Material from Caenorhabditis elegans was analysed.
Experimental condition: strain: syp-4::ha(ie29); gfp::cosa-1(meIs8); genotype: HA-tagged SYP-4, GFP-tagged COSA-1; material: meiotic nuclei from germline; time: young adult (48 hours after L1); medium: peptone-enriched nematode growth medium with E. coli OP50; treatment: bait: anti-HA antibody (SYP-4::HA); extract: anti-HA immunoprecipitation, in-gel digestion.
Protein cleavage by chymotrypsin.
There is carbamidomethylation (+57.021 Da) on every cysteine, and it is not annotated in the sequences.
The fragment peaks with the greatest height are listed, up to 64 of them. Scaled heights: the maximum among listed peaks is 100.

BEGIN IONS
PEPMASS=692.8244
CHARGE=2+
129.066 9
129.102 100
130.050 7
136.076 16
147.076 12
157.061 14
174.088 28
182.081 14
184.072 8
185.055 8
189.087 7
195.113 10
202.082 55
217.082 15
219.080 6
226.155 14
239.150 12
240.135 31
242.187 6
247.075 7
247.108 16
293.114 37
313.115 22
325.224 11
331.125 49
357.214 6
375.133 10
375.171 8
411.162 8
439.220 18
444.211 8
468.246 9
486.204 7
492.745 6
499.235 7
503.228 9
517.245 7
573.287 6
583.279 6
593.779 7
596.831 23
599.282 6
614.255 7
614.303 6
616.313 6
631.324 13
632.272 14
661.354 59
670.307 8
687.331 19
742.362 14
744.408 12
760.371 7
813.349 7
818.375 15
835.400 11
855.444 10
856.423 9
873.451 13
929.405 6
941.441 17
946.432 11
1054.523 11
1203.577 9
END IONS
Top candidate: NSELKDMQKEY [very high]
Mods: none
Elemental formula: C58H93N15O22S
Cleavages seen: 8 of 10
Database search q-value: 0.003
Protein: Spliceosome-associated protein CWC27 homolog (cyn-16, Q9XXI7)
Species: Caenorhabditis elegans
Order not shown by the fragments: N1-S2, K9-E10
Ions assigned:
b2: 202.082
b3: 331.125
y2-H2O: 293.114
a2: 174.088
b3-H2O: 313.115
b6: 687.331
y3: 439.220
y7: 941.441
Y immonium: 136.076
b7: 818.375
y1: 182.081
b8: 946.432
y8: 1054.523
DMQ internal: 375.133
KDMQ internal: 503.228
b10: 1203.577
KDM internal: 375.171
b2-NH3: 185.055
b6-NH3: 670.307
b4: 444.211
b2-H2O: 184.072
MQKE internal: 517.245
y6: 813.349
b10-NH3^2+: 593.779
b8-NH3: 929.405
LKD internal: 357.214
y9-H2O^2+: 583.279